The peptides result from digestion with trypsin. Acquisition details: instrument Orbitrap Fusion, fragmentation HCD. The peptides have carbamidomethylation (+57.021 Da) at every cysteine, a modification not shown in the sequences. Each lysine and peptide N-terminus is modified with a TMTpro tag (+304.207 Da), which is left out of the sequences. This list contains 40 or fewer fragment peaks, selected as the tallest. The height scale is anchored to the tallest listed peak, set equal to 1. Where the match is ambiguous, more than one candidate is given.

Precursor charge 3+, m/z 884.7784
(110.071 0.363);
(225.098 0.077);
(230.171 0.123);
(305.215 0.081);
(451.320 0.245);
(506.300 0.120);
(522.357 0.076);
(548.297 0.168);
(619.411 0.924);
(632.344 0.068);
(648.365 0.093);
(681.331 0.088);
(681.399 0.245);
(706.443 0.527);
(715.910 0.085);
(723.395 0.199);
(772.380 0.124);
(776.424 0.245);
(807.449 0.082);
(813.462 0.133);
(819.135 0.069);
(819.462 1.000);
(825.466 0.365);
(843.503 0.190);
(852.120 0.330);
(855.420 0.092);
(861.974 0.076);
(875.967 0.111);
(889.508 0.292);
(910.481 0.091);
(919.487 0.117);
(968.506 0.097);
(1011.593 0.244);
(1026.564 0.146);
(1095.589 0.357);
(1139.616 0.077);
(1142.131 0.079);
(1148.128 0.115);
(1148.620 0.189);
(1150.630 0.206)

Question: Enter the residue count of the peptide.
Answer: The peptide has 18 residues.

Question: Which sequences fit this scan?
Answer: SQQQLHS[Phospho]PALS[Phospho]PAHSPAK
Reliability: 99%

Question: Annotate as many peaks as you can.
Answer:
immonium H	110.071
int(HS)	225.098
cleaved tag	305.215
y1+	451.320
y7++	506.300
y2+	522.357
b7-H3PO4++	548.297
y3+	619.411
b9-H3PO4++	632.344
b3+	648.365
b9++	681.331
y11-H3PO4++	681.399
y4+	706.443
b11-H3PO4++	772.380
b4+	776.424
y5+	843.503
prec-H3PO4+++	852.120
b5+	889.508
y7+	1011.593
b6+	1026.564
b7-H3PO4+	1095.589

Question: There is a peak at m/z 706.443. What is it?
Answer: That's y4+ at m/z 706.443, in other words the last 4 residues (SPAK), charge 1+.